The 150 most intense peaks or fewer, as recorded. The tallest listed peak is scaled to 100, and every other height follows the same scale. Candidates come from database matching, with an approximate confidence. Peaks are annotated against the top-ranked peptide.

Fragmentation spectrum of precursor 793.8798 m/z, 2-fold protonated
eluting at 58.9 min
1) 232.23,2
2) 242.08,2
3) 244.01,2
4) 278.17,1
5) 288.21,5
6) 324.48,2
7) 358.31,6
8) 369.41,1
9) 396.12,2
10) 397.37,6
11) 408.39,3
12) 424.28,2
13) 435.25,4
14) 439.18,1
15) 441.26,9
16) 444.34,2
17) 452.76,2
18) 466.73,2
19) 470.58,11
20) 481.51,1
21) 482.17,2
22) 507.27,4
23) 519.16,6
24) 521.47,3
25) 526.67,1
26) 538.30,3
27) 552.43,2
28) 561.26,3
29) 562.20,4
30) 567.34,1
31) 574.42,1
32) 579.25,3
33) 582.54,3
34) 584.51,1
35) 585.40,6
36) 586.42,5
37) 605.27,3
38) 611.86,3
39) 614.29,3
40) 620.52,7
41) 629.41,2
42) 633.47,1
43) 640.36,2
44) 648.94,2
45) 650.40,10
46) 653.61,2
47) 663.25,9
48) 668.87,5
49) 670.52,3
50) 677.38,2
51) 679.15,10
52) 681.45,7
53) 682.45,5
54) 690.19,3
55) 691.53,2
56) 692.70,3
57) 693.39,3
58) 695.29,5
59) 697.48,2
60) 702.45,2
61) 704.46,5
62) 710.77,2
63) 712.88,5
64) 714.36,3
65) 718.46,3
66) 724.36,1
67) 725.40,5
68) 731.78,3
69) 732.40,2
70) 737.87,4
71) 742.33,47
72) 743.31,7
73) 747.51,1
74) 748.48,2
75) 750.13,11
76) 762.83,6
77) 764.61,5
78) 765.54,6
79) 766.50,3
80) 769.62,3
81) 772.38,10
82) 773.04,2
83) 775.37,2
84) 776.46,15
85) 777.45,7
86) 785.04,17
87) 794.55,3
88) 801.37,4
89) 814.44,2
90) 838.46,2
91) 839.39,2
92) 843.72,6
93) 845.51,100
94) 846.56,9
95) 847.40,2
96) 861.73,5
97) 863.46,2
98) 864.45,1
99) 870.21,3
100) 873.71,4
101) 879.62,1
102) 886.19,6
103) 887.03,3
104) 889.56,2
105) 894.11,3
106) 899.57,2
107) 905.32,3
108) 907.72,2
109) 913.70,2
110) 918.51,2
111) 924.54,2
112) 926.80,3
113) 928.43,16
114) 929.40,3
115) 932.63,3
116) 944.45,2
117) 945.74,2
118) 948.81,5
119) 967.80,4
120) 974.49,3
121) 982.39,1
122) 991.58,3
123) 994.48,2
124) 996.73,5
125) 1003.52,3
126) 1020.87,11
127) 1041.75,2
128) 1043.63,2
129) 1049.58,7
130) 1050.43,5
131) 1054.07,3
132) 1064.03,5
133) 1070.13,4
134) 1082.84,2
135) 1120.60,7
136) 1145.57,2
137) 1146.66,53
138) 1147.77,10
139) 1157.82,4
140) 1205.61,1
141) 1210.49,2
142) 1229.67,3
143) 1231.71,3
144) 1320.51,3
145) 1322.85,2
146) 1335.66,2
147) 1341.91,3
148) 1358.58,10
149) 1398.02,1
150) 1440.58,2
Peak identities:
y3: 358.31
y5: 620.52
y6: 748.48
y7: 845.51
y10: 1146.66
b3: 441.26
b4: 538.30
b6: 742.33
b10: 1229.67
b11: 1358.58
b6-NH3: 725.40
prec-H2O²⁺: 785.04
b6 13C: 743.31
y7 13C: 846.56
y10 13C: 1147.77
First choice: NYYPGFPQVYEPL
Estimated confidence: 0.95
PTMs: none
Elemental formula: C78H103N15O21
Mass error: -0.2 ppm
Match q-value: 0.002
From protein: Inosineuridine preferring nucleoside hydrolase family protein (ACA1_101060, L8GG65)
Position in protein: 122-134
Organism: Acanthamoeba castellanii
Precursor neutral mass: 1585.745 Da

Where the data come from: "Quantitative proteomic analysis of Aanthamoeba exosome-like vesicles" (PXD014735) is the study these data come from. The sample was prepared from Acanthamoeba castellanii. Sample conditions: strain: ATCC 30010; material: extracellular vesicles from culture supernatant; medium: PYG medium (proteose peptone yeast extract glucose); extract: exosome-like vesicle protein, trypsin digest, desalted. The protease here was trypsin. Spectra from LTQ Orbitrap, fragmentation method CID. Fragment tolerance: 0.5 m/z.